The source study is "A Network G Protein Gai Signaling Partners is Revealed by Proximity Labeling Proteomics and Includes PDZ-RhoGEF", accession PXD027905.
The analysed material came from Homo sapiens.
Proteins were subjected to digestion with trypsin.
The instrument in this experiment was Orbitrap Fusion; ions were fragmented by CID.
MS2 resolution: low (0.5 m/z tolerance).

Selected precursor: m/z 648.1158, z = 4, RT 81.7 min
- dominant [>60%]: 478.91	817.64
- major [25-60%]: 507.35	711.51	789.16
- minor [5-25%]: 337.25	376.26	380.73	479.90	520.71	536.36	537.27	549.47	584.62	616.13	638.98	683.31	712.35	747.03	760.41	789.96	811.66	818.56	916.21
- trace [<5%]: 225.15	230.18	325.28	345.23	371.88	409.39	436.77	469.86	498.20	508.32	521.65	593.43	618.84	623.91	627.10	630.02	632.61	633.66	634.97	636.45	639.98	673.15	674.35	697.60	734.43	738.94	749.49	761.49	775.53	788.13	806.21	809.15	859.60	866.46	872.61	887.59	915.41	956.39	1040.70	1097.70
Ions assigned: none made
Best candidate: not identified
Precursor neutral mass: 2588.434 Da